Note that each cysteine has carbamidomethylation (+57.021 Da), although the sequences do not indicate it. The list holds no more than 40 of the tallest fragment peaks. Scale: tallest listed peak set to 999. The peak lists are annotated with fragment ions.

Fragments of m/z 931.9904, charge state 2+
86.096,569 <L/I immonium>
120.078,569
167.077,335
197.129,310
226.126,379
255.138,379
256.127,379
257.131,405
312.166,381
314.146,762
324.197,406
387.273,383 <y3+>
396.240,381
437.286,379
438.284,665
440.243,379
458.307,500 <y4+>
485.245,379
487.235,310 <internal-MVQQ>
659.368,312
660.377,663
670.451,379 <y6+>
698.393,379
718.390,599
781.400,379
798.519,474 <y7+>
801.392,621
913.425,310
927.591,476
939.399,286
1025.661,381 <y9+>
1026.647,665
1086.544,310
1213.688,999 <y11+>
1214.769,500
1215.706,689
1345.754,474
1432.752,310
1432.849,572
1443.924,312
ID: GTLCSMGMVQQLVALVR [0.90]
Mods: only the fixed ones
Error: +4.6 ppm
Backbone bonds with an ion: 6 of 16
Source protein: Hsp70-binding protein 1 (HSPBP1, Q9NZL4)

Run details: The origin of the sample is Homo sapiens. Experimental condition: material: induced pluripotent stem cells; strain: 32R1-P32. The peptides come from proteins digested with trypsin. The mass spectrometer used for acquisition was TripleTOF 5600.